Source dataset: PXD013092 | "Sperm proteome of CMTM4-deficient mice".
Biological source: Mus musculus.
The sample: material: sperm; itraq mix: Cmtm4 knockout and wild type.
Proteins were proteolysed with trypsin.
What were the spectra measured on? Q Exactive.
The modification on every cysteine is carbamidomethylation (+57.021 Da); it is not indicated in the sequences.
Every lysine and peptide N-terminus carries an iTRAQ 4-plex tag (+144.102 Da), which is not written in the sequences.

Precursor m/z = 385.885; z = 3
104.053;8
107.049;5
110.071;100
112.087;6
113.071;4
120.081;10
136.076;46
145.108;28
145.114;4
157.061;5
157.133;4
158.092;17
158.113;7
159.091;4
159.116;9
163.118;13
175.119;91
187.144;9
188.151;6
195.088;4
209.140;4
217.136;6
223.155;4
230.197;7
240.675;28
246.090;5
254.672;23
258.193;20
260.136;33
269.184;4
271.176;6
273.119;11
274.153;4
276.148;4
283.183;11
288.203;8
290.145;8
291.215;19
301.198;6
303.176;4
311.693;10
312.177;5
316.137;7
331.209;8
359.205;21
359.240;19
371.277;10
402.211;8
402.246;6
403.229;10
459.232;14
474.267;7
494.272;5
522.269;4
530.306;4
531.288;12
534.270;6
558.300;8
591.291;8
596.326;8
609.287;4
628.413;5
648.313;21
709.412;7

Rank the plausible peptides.
ILHGGMIDR [0.99]

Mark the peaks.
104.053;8 [M immonium]
107.049;5 [none]
110.071;100 [H immonium]
112.087;6 [R-NH3 immonium]
113.071;4 [none]
120.081;10 [none]
136.076;46 [none]
145.108;28 [intact tag]
145.114;4 [none]
157.061;5 [none]
157.133;4 [none]
158.092;17 [y1-NH3]
158.113;7 [none]
159.091;4 [none]
159.116;9 [none]
163.118;13 [none]
175.119;91 [y1]
187.144;9 [none]
188.151;6 [none]
195.088;4 [HG internal]
209.140;4 [none]
217.136;6 [none]
223.155;4 [none]
230.197;7 [a1]
240.675;28 [none]
246.090;5 [GGM internal]
254.672;23 [b3^2]
258.193;20 [b1]
260.136;33 [none]
269.184;4 [none]
271.176;6 [none]
273.119;11 [y2-NH3]
274.153;4 [none]
276.148;4 [none]
283.183;11 [b4^2]
288.203;8 [none]
290.145;8 [y2]
291.215;19 [none]
301.198;6 [none]
303.176;4 [none]
311.693;10 [b5^2]
312.177;5 [none]
316.137;7 [none]
331.209;8 [none]
359.205;21 [none]
359.240;19 [none]
371.277;10 [b2]
402.211;8 [none]
402.246;6 [none]
403.229;10 [y3]
459.232;14 [none]
474.267;7 [none]
494.272;5 [none]
522.269;4 [none]
530.306;4 [none]
531.288;12 [none]
534.270;6 [y4]
558.300;8 [none]
591.291;8 [y5]
596.326;8 [none]
609.287;4 [none]
628.413;5 [none]
648.313;21 [y6]
709.412;7 [none]

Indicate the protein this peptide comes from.
Protein PALS2 (Pals2, Q9JLB0), residues 156 to 164.

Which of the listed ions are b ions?
b1, b2, b3, b4 and b5.